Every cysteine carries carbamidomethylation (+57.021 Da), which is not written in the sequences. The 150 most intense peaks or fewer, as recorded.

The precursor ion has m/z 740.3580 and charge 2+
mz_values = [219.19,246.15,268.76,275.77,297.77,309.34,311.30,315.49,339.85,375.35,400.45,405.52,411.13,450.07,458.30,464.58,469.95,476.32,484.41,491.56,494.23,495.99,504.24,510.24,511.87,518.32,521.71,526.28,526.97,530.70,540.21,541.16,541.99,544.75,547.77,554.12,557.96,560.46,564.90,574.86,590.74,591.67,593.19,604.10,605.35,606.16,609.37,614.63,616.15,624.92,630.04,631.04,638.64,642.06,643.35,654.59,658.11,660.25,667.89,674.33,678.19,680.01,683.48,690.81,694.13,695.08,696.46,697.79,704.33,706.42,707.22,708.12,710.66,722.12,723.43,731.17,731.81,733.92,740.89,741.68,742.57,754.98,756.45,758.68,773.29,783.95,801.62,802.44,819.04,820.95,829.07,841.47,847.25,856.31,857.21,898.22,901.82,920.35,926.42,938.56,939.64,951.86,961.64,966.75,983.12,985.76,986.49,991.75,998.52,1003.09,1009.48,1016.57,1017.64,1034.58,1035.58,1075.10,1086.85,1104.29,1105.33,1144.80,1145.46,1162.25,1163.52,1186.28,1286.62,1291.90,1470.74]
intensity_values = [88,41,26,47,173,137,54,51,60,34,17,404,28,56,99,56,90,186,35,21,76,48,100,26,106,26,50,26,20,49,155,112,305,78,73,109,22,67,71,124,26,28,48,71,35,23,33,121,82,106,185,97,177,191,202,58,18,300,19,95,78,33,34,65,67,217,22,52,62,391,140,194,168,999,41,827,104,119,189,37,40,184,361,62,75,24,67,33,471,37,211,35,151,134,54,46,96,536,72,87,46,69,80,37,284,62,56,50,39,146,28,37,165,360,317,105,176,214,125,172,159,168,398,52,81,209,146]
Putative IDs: {"DSLENTLTETEAR isolated at M+1": "probable, 90%", "M(ox)AVGEELTDIETR": "outside chance, 5%"}
Modified residues: none; Theoretical neutral mass: 1477.6896 Da; Intensity explained: 32%; Bond coverage: 9 of 12; Observed mass: 1478.701 Da (M+1 peak)
Fragment assignments (first sequence): 246.15 is y(2); 375.35 is y(3); 458.30 is y(4)-H2O; 476.32 is y(4); 605.35 is y(5); 643.35 is b(6)-NH3; 660.25 is b(6); 706.42 is y(6); 707.22 is y(6) isotope; 731.17 is prec-H2O^2+; 773.29 is b(7); 819.04 is y(7); 856.31 is b(8)-H2O; 857.21 is b(8)-H2O isotope; 920.35 is y(8); 986.49 is b(9)-NH3; 1016.57 is y(9)-H2O; 1034.58 is y(9); 1104.29 is b(10); 1105.33 is b(10) isotope; 1145.46 is y(10)-H2O; 1163.52 is y(10); 1286.62 is b(12)-H2O

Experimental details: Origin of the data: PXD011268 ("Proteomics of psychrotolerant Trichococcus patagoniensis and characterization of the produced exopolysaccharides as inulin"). This one is from Trichococcus patagoniensis. The sample: strain: DSM 18806T; material: cells; treatment: growth at 30 °C; extract: French press lysate, in-gel tryptic digest; fraction: gel slice d. The digest was prepared with trypsin. Instrument = LTQ Orbitrap; fragmentation = CID. Fragment m/z values are accurate only to about 0.5.